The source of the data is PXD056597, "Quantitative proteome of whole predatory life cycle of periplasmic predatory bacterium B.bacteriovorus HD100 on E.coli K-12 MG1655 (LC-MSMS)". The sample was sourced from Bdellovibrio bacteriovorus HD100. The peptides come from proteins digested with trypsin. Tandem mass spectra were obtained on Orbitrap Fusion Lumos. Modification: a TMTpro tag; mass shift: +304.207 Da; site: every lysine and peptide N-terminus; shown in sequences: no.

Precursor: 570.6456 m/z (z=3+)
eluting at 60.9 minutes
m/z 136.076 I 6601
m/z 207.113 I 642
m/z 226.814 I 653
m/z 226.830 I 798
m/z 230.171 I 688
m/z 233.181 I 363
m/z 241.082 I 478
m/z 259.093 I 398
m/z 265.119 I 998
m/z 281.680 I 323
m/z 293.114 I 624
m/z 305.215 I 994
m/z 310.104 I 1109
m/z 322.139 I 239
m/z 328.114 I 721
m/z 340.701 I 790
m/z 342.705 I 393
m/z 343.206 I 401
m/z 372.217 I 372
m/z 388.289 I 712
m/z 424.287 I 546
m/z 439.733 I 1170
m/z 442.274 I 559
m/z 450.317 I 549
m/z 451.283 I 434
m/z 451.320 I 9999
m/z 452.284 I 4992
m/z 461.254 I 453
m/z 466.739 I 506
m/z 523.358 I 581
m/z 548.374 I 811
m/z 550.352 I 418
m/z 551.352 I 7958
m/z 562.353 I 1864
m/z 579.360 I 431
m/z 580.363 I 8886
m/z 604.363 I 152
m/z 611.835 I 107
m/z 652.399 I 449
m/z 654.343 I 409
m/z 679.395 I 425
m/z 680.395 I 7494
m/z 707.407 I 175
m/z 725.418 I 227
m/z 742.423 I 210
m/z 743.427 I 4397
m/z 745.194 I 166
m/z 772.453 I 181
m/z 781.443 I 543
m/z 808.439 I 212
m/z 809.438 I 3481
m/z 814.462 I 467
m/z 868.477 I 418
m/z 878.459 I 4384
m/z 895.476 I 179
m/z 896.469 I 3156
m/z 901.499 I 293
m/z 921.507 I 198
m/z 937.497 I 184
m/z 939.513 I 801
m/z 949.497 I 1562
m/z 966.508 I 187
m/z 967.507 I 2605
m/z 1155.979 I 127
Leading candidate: FVEESAYEK
Confidence in the match: 99%
Calculated monoisotopic mass: 1708.9169 Da; Explained intensity: 83%; Bond coverage: 8 of 8; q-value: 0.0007; Protein match: Histidine--tRNA ligase (hisS, P60913); Position in protein: 24-32; Species: Bdellovibrio bacteriovorus
Annotation:
ion	m/z
y1	451.320
y2	580.363
b2	551.352
b3	680.395
Imm-Y	136.076
b1	452.284
y3	743.427
b5-H2O	878.459
b4	809.438
b5	896.469
b6	967.507
y2-H2O	562.353
b6-H2O	949.497
int(YE-CO)	265.119
cleaved tag	305.215
a6	939.513
int(YE)	293.114
a2	523.358
a1	424.287
a4	781.443
int(EE-H2O)	241.082
y4	814.462
a3	652.399
a5	868.477
int(EE)	259.093
y3 2+	372.217
y2-H2O 2+	281.680
y5	901.499
int(SAY)	322.139
y3-H2O	725.418